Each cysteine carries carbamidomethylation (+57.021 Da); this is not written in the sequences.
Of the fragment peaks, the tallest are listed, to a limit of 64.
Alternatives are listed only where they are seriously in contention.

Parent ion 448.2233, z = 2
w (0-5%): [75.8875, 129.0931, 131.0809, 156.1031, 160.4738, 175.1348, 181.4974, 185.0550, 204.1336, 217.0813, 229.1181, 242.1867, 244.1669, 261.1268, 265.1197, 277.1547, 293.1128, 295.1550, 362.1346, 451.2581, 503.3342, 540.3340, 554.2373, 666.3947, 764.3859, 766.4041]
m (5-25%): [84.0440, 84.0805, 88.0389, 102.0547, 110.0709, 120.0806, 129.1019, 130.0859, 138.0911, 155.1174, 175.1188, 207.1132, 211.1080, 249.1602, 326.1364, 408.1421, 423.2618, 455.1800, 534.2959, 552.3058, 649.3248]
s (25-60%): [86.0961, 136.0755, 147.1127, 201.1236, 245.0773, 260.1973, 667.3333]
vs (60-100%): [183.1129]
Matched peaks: y1 (147.11); y2 (260.20); y3 (423.26); y4 (552.31); y5 (667.33); y6 (766.40); b2 (229.12); y1-H2O (129.10); y1-NH3 (130.09); y2-H2O (242.19); y4-H2O (534.30); y5-H2O (649.32); b2-H2O (211.11); b3-H2O (326.14); b4-H2O (455.18); a1 (102.05); a2 (201.12); int. DE-CO (217.08); int. DE (245.08); int. YL-CO (249.16); int. EY-CO (265.12); int. YL (277.15); int. EY (293.11); int. DEY (408.14); E-H2O immonium (84.04); K-NH3 immonium (84.08); L/I immonium (86.10); D immonium (88.04); Y immonium (136.08)
Best hit: EVDEYLK
Conf.: secure
Modifications: none | Elemental formula: C40H62N8O15 | Monoisotopic mass: 894.4335 Da | Explained intensity: 70% | Bond coverage: 6 of 6 | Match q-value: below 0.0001 | From protein: WW domain protein (TGME49_306220, A0A125YQ80) | Organism: Toxoplasma gondii | Observed mass: 894.432 Da | Residues whose order the peaks leave open: none

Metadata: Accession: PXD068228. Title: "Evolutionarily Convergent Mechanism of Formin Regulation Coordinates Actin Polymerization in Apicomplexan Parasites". The material is from Toxoplasma gondii ME49. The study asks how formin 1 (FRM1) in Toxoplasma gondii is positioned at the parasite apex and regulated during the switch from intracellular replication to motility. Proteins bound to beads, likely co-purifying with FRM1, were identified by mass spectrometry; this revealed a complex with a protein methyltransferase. The sample: strain: ME49; extract: in-gel tryptic digest. Enzyme: trypsin. MS instrument: Orbitrap Eclipse.